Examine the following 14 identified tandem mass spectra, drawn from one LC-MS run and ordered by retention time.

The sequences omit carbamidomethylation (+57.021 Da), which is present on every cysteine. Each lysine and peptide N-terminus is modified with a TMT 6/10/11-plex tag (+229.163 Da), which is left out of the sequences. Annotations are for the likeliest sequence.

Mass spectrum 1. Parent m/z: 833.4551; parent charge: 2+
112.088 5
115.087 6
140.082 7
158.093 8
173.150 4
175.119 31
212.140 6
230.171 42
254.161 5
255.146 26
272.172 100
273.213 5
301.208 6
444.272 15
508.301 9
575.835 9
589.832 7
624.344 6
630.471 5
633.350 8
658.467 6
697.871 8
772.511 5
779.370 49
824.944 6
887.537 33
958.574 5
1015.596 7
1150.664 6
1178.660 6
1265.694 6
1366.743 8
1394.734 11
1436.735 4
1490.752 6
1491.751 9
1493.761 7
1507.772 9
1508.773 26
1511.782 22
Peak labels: 175.119 = y1, 272.172 = y2, 779.370 = y7, 301.208 = b1, 658.467 = b2, 772.511 = b3, 887.537 = b4, 958.574 = b5, 1015.596 = b6, 508.301 = b6^2, 1178.660 = b7, 589.832 = b7^2, 1265.694 = b8, 633.350 = b8^2, 1394.734 = b9, 697.871 = b9^2, 158.093 = y1-NH3, 254.161 = y2-H2O, 255.146 = y2-NH3, 624.344 = b8-H2O^2, 273.213 = a1, 630.471 = a2, 1150.664 = a7, 1366.743 = a9, 824.944 = precursor-NH3^2, 112.088 = immonium R-NH3, 230.171 = intact tag
Candidate sequences:
* AKNDAGYSEPR (high, 99%)
Elemental formula: C66[13C]8H118N18[15N]2O23

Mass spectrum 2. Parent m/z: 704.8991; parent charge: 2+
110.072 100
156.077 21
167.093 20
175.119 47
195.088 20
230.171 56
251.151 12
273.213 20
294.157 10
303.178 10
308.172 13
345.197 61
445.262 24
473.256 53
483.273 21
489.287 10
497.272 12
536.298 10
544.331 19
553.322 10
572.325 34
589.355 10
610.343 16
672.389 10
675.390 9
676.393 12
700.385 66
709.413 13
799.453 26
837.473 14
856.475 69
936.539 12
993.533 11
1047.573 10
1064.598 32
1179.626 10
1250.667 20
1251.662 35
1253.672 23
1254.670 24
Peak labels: 175.119 = y1, 303.178 = y2, 553.322 = y4, 610.343 = y5, 709.413 = y6, 837.473 = y7, 936.539 = y8, 1064.598 = y9, 345.197 = b1, 473.256 = b2, 572.325 = b3, 700.385 = b4, 799.453 = b5, 856.475 = b6, 993.533 = b7, 497.272 = b7^2, 536.298 = y4-NH3, 1047.573 = y9-NH3, 445.262 = a2, 544.331 = a3, 672.389 = a4, 167.093 = int GH-CO, 195.088 = int GH, 251.151 = int HL, 294.157 = int VGH, 308.172 = int GHL, 110.072 = immonium H, 230.171 = intact tag
Candidate sequences:
* DQVQVGHLQR (high, 99%)
Elemental formula: C57[13C]4H102N19[15N]O18

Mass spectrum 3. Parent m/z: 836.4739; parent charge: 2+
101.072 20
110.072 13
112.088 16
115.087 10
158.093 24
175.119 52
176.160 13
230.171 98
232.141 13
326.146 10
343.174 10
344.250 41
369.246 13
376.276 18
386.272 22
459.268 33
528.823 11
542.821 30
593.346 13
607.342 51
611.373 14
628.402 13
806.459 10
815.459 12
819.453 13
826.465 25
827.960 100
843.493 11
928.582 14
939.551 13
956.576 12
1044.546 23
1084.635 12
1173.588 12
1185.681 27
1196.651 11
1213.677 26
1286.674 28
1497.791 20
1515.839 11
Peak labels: 175.119 = y1, 232.141 = y2, 459.268 = y4, 1044.546 = y9, 1173.588 = y10, 1286.674 = y11, 386.272 = b1, 628.402 = b3, 843.493 = b5, 956.576 = b6, 1084.635 = b7, 542.821 = b7^2, 1213.677 = b8, 607.342 = b8^2, 158.093 = y1-NH3, 343.174 = y3-NH3, 611.373 = b3-NH3, 826.465 = b5-NH3, 939.551 = b6-NH3, 1196.651 = b8-NH3, 928.582 = a6, 1185.681 = a8, 827.960 = precursor-NH3^2, 101.072 = immonium Q, 112.088 = immonium R-NH3, 230.171 = intact tag
Candidate sequences:
* RLESQLQEVQGR (high, 99%)
Elemental formula: C67[13C]4H123N22[15N]O23

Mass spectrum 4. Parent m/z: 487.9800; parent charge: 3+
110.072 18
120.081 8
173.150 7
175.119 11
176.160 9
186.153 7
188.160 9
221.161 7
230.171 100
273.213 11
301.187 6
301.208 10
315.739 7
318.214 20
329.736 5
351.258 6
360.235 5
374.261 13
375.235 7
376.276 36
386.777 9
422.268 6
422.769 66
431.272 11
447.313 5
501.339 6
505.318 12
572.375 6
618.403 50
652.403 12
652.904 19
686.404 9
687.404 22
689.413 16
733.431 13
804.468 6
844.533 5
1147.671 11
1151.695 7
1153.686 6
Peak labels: 376.276 = y1, 505.318 = y2, 618.403 = y3, 804.468 = y5, 301.208 = b1, 329.736 = b2^2, 844.533 = b4, 422.769 = b4^2, 273.213 = a1, 230.171 = intact tag
Candidate sequences:
* AKDAIEK (fairly high, 90%)
* AKADIEK (very low, 5%)
Elemental formula: C57[13C]12H119N12[15N]3O18

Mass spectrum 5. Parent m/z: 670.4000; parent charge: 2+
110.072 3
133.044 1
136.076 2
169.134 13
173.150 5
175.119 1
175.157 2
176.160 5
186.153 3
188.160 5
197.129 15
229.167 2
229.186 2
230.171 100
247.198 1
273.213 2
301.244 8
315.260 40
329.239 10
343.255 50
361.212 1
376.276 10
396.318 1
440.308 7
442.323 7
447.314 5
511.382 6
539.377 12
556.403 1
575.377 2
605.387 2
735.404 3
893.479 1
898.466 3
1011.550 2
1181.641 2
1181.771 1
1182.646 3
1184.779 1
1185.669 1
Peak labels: 376.276 = y1, 447.314 = y2, 575.377 = y3, 735.404 = y4, 898.466 = y5, 1011.550 = y6, 329.239 = b1, 442.323 = b2, 605.387 = b3, 893.479 = b5, 301.244 = a1, 133.044 = immonium C(cam), 136.076 = immonium Y, 230.171 = intact tag
Candidate sequences:
* VLYCQAK (high, 99%)
Elemental formula: C55[13C]8H104N12[15N]2O15S

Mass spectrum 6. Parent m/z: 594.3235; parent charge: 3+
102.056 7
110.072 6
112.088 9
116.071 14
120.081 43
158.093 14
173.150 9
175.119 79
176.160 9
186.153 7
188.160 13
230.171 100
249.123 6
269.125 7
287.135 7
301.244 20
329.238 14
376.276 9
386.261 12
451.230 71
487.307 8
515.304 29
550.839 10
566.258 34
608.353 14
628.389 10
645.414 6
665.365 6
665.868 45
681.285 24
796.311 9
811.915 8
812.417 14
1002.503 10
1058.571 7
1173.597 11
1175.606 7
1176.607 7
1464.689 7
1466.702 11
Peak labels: 175.119 = y1, 451.230 = y3, 566.258 = y4, 681.285 = y5, 796.311 = y6, 329.238 = b1, 386.261 = b2, 515.304 = b3, 628.389 = b4, 550.839 = b6^2, 608.353 = b7^2, 665.868 = b8^2, 158.093 = y1-NH3, 287.135 = y2-NH3, 301.244 = a1, 487.307 = a3, 102.056 = immonium E, 112.088 = immonium R-NH3, 120.081 = immonium F, 230.171 = intact tag
Candidate sequences:
* VGELKDDDFER (high, 99%)
Elemental formula: C72[13C]8H127N17[15N]2O26

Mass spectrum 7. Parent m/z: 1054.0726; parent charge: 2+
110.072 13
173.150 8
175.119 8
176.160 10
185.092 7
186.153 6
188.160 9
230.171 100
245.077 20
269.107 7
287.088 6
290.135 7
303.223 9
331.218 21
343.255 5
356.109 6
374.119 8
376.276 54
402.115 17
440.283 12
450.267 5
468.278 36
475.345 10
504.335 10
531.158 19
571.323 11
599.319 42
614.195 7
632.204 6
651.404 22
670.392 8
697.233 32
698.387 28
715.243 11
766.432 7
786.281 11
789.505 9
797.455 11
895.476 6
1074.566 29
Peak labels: 376.276 = y1, 504.335 = y2, 651.404 = y3, 766.432 = y4, 895.476 = y5, 331.218 = b1, 468.278 = b2, 599.319 = b3, 698.387 = b4, 797.455 = b5, 450.267 = b2-H2O, 303.223 = a1, 440.283 = a2, 571.323 = a3, 670.392 = a4, 245.077 = int ED, 269.107 = int HM, 110.072 = immonium H, 230.171 = intact tag
Candidate sequences:
* THMVVSNTLEDFQK (high, 99%)
Elemental formula: C87[13C]8H153N21[15N]2O28S

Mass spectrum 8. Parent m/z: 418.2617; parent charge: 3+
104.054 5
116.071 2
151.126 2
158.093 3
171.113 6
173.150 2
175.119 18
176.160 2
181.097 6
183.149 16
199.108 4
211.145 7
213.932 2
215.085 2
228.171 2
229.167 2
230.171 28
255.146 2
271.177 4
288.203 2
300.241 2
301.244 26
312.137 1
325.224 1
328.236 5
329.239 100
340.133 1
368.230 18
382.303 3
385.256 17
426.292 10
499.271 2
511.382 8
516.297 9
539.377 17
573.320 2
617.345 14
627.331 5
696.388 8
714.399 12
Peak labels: 175.119 = y1, 288.203 = y2, 385.256 = y3, 516.297 = y4, 617.345 = y5, 714.399 = y6, 329.239 = b1, 426.292 = b2, 539.377 = b3, 158.093 = y1-NH3, 271.177 = y2-NH3, 368.230 = y3-NH3, 499.271 = y4-NH3, 696.388 = y6-H2O, 301.244 = a1, 511.382 = a3, 171.113 = int PT-CO, 181.097 = int PT-H2O, 183.149 = int PI-CO, 199.108 = int PT, 211.145 = int PI, 104.054 = immonium M, 230.171 = intact tag
Candidate sequences:
* VPIPTMPIR (high, 99%)
Elemental formula: C55[13C]4H102N13[15N]O13S

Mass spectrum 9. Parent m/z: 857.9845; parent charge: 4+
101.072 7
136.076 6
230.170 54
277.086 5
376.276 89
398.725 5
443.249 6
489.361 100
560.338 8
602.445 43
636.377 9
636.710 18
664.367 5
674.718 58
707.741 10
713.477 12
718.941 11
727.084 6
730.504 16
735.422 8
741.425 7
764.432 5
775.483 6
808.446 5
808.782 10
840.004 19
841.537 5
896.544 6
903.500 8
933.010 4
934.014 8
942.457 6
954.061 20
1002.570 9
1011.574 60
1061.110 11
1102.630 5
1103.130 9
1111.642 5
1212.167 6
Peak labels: 376.276 = y1, 489.361 = y2, 602.445 = y3, 730.504 = y4, 718.941 = b6^2, 775.483 = b7^2, 840.004 = b8^2, 560.338 = b8^3, 896.544 = b9^2, 954.061 = b10^2, 636.377 = b10^3, 1011.574 = b11^2, 674.718 = b11^3, 1061.110 = b12^2, 707.741 = b12^3, 1111.642 = b13^2, 741.425 = b13^3, 1212.167 = b15^2, 808.446 = b15^3, 713.477 = y4-NH3, 841.537 = y5-H2O, 1002.570 = b11-H2O^2, 277.086 = int M(ox)E, 101.072 = immonium Q, 230.170 = intact tag, 636.710 = b10^3 iso1, 808.782 = b15^3 iso1
Candidate sequences:
* EKSEFKLELDDVTSNM(ox)EQIIK (high, 99%)
Elemental formula: C140[13C]16H258N30[15N]4O48S

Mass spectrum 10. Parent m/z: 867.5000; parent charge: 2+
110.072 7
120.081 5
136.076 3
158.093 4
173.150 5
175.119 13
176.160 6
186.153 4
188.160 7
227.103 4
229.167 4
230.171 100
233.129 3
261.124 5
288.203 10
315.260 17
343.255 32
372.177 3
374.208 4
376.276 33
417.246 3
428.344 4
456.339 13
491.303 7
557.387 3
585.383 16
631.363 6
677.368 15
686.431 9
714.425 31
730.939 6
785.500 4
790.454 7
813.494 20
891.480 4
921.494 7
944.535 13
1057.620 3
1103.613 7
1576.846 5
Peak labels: 376.276 = y1, 491.303 = y2, 677.368 = y4, 790.454 = y5, 921.494 = y6, 343.255 = b1, 456.339 = b2, 585.383 = b3, 714.425 = b4, 813.494 = b5, 944.535 = b6, 1057.620 = b7, 315.260 = a1, 428.344 = a2, 557.387 = a3, 686.431 = a4, 785.500 = a5, 372.177 = int IEE, 230.171 = intact tag
Candidate sequences:
* LIEEVMIGEDK (fairly high, 90%)
Elemental formula: C71[13C]8H134N14[15N]2O24S

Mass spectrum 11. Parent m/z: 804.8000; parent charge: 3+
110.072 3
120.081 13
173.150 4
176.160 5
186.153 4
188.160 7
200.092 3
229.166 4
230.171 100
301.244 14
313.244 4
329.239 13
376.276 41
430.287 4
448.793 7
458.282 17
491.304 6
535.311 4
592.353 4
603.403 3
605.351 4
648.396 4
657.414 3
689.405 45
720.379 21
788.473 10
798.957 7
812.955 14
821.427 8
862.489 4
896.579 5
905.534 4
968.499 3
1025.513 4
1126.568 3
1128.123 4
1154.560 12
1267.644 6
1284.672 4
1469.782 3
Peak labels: 376.276 = y1, 491.304 = y2, 592.353 = y3, 689.405 = y4, 788.473 = y5, 329.239 = b1, 458.282 = b2, 605.351 = b3, 720.379 = b4, 821.427 = b5, 968.499 = b6, 1025.513 = b7, 1154.560 = b8, 1267.644 = b9, 812.955 = b10^2, 862.489 = b11^2, 301.244 = a1, 430.287 = a2, 1126.568 = a8, 657.414 = int GELK, 120.081 = immonium F, 230.171 = intact tag
Candidate sequences:
* VEFDTFGELKVPTDK (high, 99%)
Elemental formula: C103[13C]12H181N20[15N]3O32

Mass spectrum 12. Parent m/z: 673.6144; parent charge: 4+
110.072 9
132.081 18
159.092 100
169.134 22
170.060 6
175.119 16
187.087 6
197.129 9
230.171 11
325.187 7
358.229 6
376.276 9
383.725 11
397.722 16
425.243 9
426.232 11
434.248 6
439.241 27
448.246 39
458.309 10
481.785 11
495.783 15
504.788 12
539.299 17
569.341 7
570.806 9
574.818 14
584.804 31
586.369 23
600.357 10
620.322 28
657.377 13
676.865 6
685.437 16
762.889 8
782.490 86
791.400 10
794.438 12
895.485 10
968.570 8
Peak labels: 175.119 = y1, 458.309 = y4, 586.369 = y5, 685.437 = y6, 782.490 = y7, 968.570 = y8, 358.229 = b1, 600.357 = b3, 657.377 = b4, 794.438 = b5, 397.722 = b5^2, 895.485 = b6, 448.246 = b6^2, 504.788 = b7^2, 584.804 = b8^2, 620.322 = b9^2, 676.865 = b10^2, 762.889 = b12^2, 791.400 = b13^2, 569.341 = y5-NH3, 439.241 = b6-H2O^2, 495.783 = b7-H2O^2, 169.134 = int PV-CO, 197.129 = int PV, 325.187 = int PVQ, 110.072 = immonium H, 159.092 = immonium W, 230.171 = intact tag
Candidate sequences:
* QIEGHTICALGDGAAWPVQGLIR (high, 99%)
Elemental formula: C116[13C]4H192N33[15N]O34S

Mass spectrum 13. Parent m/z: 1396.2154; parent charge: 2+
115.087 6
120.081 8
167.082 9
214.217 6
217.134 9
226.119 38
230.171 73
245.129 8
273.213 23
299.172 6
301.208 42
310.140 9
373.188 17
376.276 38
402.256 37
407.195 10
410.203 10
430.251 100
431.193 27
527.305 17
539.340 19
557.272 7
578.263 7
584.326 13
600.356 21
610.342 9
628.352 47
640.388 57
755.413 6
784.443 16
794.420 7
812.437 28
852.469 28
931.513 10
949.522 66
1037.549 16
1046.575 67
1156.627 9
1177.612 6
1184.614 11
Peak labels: 376.276 = y1, 539.340 = y2, 640.388 = y3, 755.413 = y4, 852.469 = y5, 949.522 = y6, 1046.575 = y7, 1177.612 = y8, 301.208 = b1, 430.251 = b2, 527.305 = b3, 628.352 = b4, 812.437 = b6, 1037.549 = b8, 1184.614 = b9, 931.513 = y6-H2O, 610.342 = b4-H2O, 794.420 = b6-H2O, 273.213 = a1, 402.256 = a2, 600.356 = a4, 784.443 = a6, 1156.627 = a9, 217.134 = int FP-CO, 226.119 = int PQ, 245.129 = int FP, 310.140 = int PPD, 373.188 = int PQF, 407.195 = int PPPD, 410.203 = int PSPQ, 431.193 = int PFAD, 557.272 = int PSPQF, 120.081 = immonium F, 230.171 = intact tag
Candidate sequences:
* AEPTPSPQFPFADMPPPDTYK (high, 99%)
Elemental formula: C124[13C]8H193N25[15N]2O37S

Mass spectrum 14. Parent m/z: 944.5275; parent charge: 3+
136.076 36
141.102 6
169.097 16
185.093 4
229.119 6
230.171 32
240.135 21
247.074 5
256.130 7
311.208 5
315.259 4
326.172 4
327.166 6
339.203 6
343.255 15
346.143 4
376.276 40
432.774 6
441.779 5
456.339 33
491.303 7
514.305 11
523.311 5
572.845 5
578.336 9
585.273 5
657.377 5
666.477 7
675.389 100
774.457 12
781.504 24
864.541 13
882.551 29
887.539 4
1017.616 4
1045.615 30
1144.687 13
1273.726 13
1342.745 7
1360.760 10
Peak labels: 376.276 = y1, 491.303 = y2, 578.336 = y3, 675.389 = y4, 774.457 = y5, 887.539 = y6, 343.255 = b1, 456.339 = b2, 666.477 = b4, 781.504 = b5, 882.551 = b6, 1045.615 = b7, 1144.687 = b8, 1273.726 = b9, 1360.760 = b10, 657.377 = y4-H2O, 864.541 = b6-H2O, 1342.745 = b10-H2O, 315.259 = a1, 1017.616 = a7, 141.102 = int PA-CO, 169.097 = int PA, 185.093 = int SP, 229.119 = int LD, 240.135 = int PAA, 247.074 = int MD, 256.130 = int SPA, 326.172 = int PLD, 327.166 = int SPAA, 339.203 = int PAAV, 346.143 = int VMD, 585.273 = int PAAVMD, 136.076 = immonium Y, 230.171 = intact tag
Candidate sequences:
* LLPLDTYVESPAAVMDLVPSDK (high, 99%)
Elemental formula: C123[13C]8H213N25[15N]2O39S

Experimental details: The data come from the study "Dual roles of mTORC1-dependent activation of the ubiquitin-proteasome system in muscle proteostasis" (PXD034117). Sample origin: Mus musculus. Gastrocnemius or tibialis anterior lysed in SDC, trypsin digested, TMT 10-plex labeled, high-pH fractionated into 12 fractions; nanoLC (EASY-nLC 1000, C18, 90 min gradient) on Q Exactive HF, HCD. Conditions of this sample: material: skeletal muscle. The protease used was trypsin. MS used: Q Exactive HF.